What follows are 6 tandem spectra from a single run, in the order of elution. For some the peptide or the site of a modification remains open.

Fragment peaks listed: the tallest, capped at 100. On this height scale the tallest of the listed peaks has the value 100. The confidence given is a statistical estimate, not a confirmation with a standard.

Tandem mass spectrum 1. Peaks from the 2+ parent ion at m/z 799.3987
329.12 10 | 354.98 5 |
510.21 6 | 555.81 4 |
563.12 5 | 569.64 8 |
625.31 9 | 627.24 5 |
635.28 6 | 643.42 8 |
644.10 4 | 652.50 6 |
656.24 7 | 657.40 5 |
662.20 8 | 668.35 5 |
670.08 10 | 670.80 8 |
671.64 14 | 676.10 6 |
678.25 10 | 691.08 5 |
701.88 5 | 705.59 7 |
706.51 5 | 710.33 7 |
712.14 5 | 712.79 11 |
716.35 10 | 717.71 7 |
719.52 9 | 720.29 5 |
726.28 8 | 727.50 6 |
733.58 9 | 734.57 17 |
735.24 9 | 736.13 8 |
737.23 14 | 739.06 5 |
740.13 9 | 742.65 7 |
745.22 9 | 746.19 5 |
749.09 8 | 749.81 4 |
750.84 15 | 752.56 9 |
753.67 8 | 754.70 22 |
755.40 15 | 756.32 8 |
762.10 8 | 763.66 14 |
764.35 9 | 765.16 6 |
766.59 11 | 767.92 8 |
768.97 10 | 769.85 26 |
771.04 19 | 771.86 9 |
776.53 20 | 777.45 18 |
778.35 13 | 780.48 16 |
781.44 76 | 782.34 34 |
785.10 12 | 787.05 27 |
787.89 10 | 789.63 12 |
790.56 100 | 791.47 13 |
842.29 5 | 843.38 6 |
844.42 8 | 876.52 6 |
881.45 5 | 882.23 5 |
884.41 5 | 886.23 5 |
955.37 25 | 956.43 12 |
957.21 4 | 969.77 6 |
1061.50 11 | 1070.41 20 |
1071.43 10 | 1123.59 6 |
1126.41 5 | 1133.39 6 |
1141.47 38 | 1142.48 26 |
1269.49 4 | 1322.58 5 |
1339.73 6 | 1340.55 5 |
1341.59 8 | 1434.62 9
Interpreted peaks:
mz,ion
329.12,b(3)
510.21,b(5)-H2O
625.31,b(6)-H2O
635.28,y(11)++
643.42,b(6)
670.80,y(12)++
737.23,y(6)-H2O
755.40,y(6)
756.32,y(6) iso1
790.56,prec-H2O++
843.38,b(8)
884.41,y(7)
955.37,y(8)
956.43,y(8) iso1
1070.41,y(9)
1071.43,y(9) iso1
1123.59,y(10)-H2O
1141.47,y(10)
1142.48,y(10) iso1
1269.49,y(11)
1322.58,y(12)-H2O
1434.62,b(13)-NH3
Likeliest peptide: EKAKADAEC[Carbamidomethyl]YTALK
Confidence in the match: 0.99
Calculated monoisotopic mass: 1596.7818 Da; Intensity explained: 31%

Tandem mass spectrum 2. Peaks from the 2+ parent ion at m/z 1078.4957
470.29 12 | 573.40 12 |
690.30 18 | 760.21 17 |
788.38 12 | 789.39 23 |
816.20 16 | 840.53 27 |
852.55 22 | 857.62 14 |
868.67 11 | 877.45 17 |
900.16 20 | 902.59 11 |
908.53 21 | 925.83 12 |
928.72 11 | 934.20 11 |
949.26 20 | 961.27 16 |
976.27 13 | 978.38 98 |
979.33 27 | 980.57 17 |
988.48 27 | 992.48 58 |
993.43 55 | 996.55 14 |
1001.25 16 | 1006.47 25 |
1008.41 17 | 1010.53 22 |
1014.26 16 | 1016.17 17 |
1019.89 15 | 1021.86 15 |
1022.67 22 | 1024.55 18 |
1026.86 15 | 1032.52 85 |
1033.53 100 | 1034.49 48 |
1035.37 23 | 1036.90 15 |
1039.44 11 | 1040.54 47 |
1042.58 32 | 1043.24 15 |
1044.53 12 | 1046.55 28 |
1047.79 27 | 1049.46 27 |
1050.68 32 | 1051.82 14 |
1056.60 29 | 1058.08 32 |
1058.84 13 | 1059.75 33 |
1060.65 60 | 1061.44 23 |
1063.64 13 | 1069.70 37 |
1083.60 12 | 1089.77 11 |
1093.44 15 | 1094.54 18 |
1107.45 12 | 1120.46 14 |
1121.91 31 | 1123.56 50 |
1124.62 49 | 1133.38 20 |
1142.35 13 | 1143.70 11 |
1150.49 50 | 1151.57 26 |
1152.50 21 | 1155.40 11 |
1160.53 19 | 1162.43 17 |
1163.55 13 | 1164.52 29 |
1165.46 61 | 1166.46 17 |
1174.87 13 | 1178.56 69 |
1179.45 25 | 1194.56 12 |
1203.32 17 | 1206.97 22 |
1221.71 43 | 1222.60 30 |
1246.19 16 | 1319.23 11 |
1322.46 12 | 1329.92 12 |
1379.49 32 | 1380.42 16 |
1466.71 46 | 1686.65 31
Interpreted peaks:
mz,ion
470.29,b(4)
690.30,b(6) or y(13)++
908.53,y(17)++
978.38,y(8)
979.33,y(8) iso1
988.48,b(10)-H2O
1006.47,b(10)
1046.55,b(11)-NH3
1063.64,b(11)
1069.70,prec-H2O++
1093.44,y(9)
1150.49,y(10)
1151.57,y(10) iso1
1160.53,b(12)-H2O
1178.56,b(12)
1179.45,b(12) iso1
1322.46,y(12)
1379.49,y(13)
1380.42,y(13) iso1
1466.71,y(14)
1686.65,y(16)
Likeliest peptide: LKVEGYSGTAGDSMNYHNGR
Confidence in the match: 0.99
Calculated monoisotopic mass: 2154.9753 Da; Intensity explained: 26%

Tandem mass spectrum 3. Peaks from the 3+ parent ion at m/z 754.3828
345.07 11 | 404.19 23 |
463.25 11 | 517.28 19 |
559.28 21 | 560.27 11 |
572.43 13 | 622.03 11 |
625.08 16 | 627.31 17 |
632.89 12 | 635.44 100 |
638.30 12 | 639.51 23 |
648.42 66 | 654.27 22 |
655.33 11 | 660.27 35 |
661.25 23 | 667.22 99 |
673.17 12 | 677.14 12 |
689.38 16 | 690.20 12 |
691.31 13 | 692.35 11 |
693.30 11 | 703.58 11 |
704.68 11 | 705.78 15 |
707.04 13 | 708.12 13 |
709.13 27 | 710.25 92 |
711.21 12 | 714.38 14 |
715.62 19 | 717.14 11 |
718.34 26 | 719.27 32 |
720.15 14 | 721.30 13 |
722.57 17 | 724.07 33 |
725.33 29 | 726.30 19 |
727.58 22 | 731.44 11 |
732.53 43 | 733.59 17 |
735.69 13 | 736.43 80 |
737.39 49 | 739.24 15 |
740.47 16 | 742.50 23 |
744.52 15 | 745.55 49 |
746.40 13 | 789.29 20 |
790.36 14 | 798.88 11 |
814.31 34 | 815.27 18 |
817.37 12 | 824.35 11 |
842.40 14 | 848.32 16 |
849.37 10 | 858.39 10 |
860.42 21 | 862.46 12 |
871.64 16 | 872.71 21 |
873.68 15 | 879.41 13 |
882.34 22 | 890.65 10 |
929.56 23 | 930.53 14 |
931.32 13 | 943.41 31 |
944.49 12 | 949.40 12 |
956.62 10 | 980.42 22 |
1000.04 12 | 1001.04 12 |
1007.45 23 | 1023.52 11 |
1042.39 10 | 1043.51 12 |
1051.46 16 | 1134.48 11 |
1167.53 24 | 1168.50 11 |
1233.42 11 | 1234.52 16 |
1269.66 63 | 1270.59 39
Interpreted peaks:
mz,ion
404.19,y(4)
517.28,y(5)
572.43,y(10)++
622.03,y(11)++
654.27,y(6)
655.33,y(6) iso1
660.27,b(12)++
667.22,y(18)+++
724.07,b(13)++
814.31,y(7)
815.27,y(7) iso1
871.64,y(15)++
929.56,b(16)++
943.41,y(8)
944.49,y(8) iso1
1000.04,y(18)++
1042.39,y(9)
Likeliest peptide: FDSGLNKKEVTVEC[Carbamidomethyl]HIAGTR
Confidence in the match: 0.99
Calculated monoisotopic mass: 2260.1270 Da; Intensity explained: 20%

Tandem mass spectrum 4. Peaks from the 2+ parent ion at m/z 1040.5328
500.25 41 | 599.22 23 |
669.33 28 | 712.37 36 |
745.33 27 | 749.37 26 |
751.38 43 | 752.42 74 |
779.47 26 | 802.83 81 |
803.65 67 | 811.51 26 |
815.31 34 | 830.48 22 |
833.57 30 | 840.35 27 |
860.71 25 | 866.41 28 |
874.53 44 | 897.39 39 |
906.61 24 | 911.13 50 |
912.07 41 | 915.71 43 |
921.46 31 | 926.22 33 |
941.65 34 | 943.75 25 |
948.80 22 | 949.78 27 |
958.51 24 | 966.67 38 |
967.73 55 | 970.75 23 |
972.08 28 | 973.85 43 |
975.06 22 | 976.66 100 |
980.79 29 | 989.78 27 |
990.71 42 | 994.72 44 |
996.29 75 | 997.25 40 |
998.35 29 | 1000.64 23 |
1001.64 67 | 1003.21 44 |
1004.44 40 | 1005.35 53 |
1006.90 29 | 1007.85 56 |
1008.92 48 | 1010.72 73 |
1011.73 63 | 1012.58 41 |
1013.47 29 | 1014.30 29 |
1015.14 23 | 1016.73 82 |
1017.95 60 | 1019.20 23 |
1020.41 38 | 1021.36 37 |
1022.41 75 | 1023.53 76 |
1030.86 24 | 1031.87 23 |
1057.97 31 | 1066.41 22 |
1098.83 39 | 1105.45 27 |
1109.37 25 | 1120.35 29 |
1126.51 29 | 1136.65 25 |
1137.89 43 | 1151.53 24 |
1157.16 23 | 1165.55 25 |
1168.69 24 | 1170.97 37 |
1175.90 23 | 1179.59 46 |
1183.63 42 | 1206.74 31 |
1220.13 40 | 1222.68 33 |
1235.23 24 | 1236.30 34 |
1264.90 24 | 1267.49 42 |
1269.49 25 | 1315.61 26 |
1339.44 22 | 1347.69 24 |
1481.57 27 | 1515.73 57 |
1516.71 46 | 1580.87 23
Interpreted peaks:
mz,ion
500.25,b(4)
599.22,b(5)
712.37,b(6)
751.38,b(7)-H2O
811.51,y(7)
897.39,b(8)
1126.51,y(9)
1165.55,y(10)-H2O
1183.63,y(10)
1269.49,b(11)
1481.57,y(13)
1580.87,y(14)
Likeliest peptide: RVEDVLGKGWENHVEGQK
Confidence in the match: 0.90
Calculated monoisotopic mass: 2079.0498 Da; Intensity explained: 10%

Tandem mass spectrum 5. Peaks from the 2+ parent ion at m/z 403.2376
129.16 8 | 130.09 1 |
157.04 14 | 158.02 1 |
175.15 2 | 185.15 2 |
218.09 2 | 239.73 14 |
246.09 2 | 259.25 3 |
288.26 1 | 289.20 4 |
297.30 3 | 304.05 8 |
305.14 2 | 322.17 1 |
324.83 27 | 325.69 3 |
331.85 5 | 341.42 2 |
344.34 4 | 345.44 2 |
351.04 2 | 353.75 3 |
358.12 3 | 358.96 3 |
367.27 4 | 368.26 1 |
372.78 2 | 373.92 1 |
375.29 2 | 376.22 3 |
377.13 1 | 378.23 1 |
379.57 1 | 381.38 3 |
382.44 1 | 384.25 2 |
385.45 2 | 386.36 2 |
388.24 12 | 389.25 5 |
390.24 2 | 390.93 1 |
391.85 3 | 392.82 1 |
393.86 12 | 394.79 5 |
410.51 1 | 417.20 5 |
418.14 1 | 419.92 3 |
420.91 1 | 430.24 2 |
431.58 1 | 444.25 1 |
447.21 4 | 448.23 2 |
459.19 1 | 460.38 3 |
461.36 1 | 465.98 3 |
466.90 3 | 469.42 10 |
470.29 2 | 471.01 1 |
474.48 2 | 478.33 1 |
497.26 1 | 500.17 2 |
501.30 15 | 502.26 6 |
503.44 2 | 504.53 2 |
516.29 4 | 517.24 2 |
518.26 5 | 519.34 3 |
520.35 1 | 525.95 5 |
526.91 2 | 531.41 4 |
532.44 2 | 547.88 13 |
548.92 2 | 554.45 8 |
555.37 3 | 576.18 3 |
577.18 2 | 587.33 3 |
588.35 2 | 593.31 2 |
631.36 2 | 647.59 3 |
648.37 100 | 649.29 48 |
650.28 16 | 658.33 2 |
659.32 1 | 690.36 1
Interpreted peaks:
mz,ion
129.16,a(1)
304.05,b(2)
388.24,y(4)
649.29,y(7)
650.28,y(7) iso1
Likeliest peptide: RFGGGALK
Confidence in the match: 0.80
Other contenders: something else (confidence 0.20)

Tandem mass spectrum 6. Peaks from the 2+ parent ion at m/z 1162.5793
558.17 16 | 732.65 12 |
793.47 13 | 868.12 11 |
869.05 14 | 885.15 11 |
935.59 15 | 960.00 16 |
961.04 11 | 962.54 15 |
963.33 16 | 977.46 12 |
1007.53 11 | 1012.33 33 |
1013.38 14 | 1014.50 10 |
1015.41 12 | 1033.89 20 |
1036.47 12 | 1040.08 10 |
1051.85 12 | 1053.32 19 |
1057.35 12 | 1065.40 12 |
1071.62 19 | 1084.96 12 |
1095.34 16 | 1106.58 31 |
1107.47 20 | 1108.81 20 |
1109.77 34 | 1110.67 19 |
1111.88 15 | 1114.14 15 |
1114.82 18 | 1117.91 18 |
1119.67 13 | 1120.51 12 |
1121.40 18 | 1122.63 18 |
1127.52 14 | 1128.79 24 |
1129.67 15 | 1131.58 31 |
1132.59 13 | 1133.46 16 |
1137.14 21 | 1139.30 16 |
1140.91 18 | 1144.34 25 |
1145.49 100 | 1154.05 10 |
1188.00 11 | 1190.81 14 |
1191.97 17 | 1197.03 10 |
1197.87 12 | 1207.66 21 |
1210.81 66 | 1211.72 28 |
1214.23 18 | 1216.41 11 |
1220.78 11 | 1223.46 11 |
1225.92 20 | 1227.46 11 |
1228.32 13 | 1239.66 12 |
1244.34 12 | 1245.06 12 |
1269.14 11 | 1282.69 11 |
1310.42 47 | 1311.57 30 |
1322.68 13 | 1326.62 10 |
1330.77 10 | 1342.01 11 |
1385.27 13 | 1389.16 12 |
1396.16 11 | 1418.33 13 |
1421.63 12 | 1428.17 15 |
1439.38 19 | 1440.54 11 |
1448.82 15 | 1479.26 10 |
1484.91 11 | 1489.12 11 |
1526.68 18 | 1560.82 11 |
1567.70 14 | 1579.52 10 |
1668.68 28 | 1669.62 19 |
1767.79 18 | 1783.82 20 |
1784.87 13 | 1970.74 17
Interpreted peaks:
mz,ion
558.17,y(5)
962.54,y(8)
1109.77,y(9)
1110.67,y(9) iso1
1223.46,y(10)
1310.42,y(11)
1311.57,y(11) iso1
1421.63,y(12)-NH3
1567.70,y(13)
1668.68,y(14)
1669.62,y(14) iso1
1783.82,y(15)
1784.87,y(15) iso1
Likeliest peptide: KLISVDTEQSNFYLQNGPDR
Confidence in the match: 0.90
Calculated monoisotopic mass: 2323.1444 Da; Intensity explained: 16%

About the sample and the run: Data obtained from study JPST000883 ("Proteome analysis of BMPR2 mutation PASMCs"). The sample is from Mus musculus. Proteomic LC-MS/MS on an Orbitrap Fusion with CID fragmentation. The sample: material: pulmonary artery smooth muscle cells; genotype: BMPR2 mutant, PERK conditional knockout; treatment: hypoxia. The proteins had been digested by trypsin. These spectra were measured on Orbitrap Fusion ETD. MS2 resolution: low (0.5 m/z tolerance).